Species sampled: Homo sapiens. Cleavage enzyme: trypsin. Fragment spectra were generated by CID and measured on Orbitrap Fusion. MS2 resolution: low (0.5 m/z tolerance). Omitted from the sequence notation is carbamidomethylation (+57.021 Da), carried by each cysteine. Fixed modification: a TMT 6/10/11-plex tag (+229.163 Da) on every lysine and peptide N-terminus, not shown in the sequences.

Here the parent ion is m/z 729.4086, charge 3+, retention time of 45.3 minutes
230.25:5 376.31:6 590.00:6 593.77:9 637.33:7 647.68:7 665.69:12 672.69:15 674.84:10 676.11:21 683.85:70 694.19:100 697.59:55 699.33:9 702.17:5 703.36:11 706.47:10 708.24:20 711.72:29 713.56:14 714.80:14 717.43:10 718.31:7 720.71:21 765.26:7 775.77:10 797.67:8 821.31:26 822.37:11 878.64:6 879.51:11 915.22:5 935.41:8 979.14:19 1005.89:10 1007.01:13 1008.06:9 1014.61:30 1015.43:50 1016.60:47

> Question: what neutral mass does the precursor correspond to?
2185.204 Da, which is the difference m/z − 1.00728 multiplied by 3.

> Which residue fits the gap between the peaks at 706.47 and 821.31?
It works out to 114.84, which fits aspartate (D) (residue mass 115.03).

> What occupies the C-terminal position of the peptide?
Lysine (K).

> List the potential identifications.
SIYLDKNEQCTK - confident, 99%

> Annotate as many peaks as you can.
376.31	y1
637.33	y3
765.26	y4
683.85	y7^2
797.67	y9^2
935.41	y11^2
706.47	b4
821.31	b5
590.00	b6^2
711.72	b8^2
775.77	b9^2
822.37	b5 13C

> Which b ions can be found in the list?
b4, b5, b6, b8 and b9.

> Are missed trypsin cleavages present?
Yes, 1; the enzyme did not cut after K6.

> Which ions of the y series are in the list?
y1, y3, y4, y7, y9 and y11.

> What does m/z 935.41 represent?
m/z 935.41, ion y11^2, the last 11 residues (IYLDKNEQCTK), charge 2+.